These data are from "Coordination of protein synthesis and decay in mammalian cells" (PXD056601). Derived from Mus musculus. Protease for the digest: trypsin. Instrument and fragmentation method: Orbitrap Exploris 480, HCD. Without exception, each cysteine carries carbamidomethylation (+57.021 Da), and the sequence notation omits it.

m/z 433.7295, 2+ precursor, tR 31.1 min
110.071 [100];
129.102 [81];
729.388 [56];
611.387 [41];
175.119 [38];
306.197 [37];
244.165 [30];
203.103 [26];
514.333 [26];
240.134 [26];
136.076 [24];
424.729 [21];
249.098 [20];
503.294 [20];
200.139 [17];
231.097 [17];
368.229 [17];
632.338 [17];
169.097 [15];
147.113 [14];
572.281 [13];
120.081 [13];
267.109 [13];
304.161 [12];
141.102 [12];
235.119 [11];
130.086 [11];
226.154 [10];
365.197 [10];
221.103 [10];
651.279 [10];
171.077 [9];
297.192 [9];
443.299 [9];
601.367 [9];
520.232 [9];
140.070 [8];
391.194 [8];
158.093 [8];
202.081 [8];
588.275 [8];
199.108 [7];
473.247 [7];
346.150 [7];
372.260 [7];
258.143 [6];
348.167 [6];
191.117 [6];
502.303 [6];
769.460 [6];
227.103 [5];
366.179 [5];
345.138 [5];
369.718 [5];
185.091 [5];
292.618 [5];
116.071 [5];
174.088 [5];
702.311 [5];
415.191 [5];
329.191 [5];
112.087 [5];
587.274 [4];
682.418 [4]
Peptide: HPETINR
Probability correct: 95%
Modifications: none
Elemental formula: C36H59N13O12
Bond coverage: 4 of 6
Protein: Brefeldin A-inhibited guanine nucleotide-exchange protein 1 (Arfgef1, G3X9K3)
Species: Mus musculus
Matched peaks:
110.071,immonium H
112.087,immonium R-NH3
158.093,y(1)-NH3
175.119,y(1)
235.119,b(2)
346.150,b(3)-H2O
365.197,y(6)²⁺
503.294,y(4)
632.338,y(5)
729.388,y(6)
Probable co-eluting peptide: TENSTSAPAAKPK, 3+, precursor 434.56. Ions: y(1) 147.113, b(2) 231.097, y(2) 244.165, b(3) 345.138, y(3) 372.260, y(4) 443.299, y(5) 514.333, y(6) 611.387, y(8) 769.460